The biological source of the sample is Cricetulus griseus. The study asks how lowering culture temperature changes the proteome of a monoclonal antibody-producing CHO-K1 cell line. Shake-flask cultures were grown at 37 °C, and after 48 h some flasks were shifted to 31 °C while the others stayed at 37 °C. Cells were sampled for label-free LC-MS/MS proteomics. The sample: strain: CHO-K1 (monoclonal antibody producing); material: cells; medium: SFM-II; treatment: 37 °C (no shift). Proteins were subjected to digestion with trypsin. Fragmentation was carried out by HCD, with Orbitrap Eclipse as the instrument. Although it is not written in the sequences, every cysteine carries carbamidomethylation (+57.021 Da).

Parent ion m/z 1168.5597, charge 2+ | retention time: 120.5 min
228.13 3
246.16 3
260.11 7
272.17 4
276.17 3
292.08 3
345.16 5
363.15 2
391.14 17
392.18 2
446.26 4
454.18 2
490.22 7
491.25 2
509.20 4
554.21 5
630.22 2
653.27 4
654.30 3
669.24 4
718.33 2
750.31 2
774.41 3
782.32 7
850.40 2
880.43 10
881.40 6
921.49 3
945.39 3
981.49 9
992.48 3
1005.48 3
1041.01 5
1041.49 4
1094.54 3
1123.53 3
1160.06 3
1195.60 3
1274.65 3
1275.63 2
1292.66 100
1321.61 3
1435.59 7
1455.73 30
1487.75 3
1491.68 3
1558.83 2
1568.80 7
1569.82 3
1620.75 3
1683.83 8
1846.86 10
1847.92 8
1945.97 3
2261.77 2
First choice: VCMVYDLYPTLTPMATAYAR (confident, 99%)
Mods: only the fixed ones | Elemental formula: C105H162N24O30S3 | Theoretical neutral mass: 2335.1051 Da | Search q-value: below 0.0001 | Protein: Bifunctional purine biosynthesis protein ATIC (Atic, G3I1V4) | Position in protein: 286-305 | Organism: Cricetulus griseus | Neutral mass: 2335.105 Da
Peak identities: 1292.66 y12, 1455.73 y13, 391.14 b3, 880.43 y8, 981.49 y9, 1683.83 y15, 260.11 b2, 1568.80 y14, 490.22 b4, 881.40 b7, 554.21 int. CMVY, 509.20 int. MVYD, 653.27 b5, 1160.06 p-NH3²⁺, 1945.97 y17, 246.16 y2, 1274.65 y12-H2O, 292.08 int. CM, 1195.60 y11, 1275.63 y12-NH3, 392.18 int. YDL, 491.25 int. VYDL, 363.15 a3